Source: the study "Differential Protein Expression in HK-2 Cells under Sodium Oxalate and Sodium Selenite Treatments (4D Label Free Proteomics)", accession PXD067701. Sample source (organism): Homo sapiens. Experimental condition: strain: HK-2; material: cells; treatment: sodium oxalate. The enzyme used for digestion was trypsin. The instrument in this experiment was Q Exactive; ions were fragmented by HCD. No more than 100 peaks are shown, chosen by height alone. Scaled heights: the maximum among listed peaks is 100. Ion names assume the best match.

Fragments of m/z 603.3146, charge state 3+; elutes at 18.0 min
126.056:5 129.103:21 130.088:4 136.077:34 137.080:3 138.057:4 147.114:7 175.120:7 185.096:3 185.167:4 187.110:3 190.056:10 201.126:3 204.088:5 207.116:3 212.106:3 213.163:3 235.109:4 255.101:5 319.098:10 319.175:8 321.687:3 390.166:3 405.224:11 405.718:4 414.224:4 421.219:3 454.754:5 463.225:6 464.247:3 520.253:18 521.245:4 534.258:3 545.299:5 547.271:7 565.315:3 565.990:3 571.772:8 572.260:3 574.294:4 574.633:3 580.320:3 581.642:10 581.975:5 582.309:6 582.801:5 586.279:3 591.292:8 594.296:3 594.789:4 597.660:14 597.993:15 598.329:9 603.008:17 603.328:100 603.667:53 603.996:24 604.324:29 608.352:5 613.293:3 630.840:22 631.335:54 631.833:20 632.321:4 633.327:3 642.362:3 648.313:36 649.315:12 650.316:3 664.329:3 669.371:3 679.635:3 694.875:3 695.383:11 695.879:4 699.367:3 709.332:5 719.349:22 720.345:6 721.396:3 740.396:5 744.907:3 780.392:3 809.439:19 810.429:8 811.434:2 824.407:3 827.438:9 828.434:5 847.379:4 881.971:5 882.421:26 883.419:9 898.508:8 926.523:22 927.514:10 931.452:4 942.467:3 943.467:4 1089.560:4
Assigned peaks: 175.120 = y1, 319.175 = y3, 463.225 = y5, 520.253 = y6, 591.292 = y7, 648.313 = y8, 719.349 = y9, 882.421 = y10, 669.371 = b7, 740.396 = b8, 827.438 = b9, 414.224 = b9++, 926.523 = b10, 1089.560 = b11, 545.299 = b11++, 580.320 = b6-H2O, 809.439 = b9-H2O, 810.429 = b9-NH3, 405.224 = b9-H2O++, 405.718 = b9-NH3++, 454.754 = b10-H2O++, 664.329 = b15-H2O++, 136.077 = Imm-Y, 137.080 = Imm-Y 13C, 649.315 = y8 13C, 650.316 = y8 13C2, 811.434 = b9-NH3 13C, 828.434 = b9 13C, 883.419 = y10 13C
Call: ARPVSSAASVYAGAGGSGSR
Estimated confidence: 99%
Molecular formula: C74H122N26O27
Calculated monoisotopic mass: 1806.8973 Da
Error: +13.6 ppm
Share of listed intensity explained: 32%
Bond coverage: 11 of 19
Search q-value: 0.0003
Protein: Keratin, type I cytoskeletal 18 (KRT18, P05783)
Species: Homo sapiens
Order taken from the database: A1-A7, G16-S17, G18-S19